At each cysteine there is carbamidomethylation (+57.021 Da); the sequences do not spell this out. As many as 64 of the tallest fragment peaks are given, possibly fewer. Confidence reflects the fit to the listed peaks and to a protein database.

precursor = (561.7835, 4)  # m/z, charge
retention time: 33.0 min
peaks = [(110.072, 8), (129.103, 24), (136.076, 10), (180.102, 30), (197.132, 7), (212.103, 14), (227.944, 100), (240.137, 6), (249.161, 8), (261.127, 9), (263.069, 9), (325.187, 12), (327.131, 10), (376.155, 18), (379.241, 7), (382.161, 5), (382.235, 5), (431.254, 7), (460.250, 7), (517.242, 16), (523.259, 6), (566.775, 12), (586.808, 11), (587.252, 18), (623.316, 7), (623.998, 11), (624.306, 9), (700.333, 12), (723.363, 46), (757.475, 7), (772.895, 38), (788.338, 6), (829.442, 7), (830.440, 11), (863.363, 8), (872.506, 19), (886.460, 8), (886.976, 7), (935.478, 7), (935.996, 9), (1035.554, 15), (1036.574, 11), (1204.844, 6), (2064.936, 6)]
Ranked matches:
  IM(+15.99)DPNIVGSEHYDVARGVQK: high, 99%
PTMs: oxidation on M2 | Theoretical neutral mass: 2243.1005 Da | Precursor error: +2.0 ppm | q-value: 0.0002 | From protein: ATP synthase subunit beta (Atp5b, G5BB67) | Protein's organism: Heterocephalus glaber | Precursor neutral mass: 2243.105 Da
Identified fragments:
- 110.072: imm. H
- 129.103: y1-H2O
- 136.076: imm. Y
- 212.103: int(PN)
- 261.127: b2
- 263.069: int(M(+15.99)D)
- 325.187: int(PNI)
- 327.131: int(DPN)
- 376.155: b3
- 379.241: y7^2+
- 431.254: y4
- 586.808: y10^2+
- 587.252: b5
- 624.306: b17^3+
- 700.333: b6
- 723.363: y13^2+
- 757.475: y7
- 772.895: y14^2+
- 829.442: y15^2+
- 872.506: y8
- 886.460: y16^2+
- 1035.554: y9

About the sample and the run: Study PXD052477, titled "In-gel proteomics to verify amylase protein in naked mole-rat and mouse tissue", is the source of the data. The study's record names Mus musculus and Heterocephalus glaber. The sample: extract: in-gel tryptic digest. enzyme=trypsin. How were the spectra acquired? On Orbitrap Exploris 480, using HCD.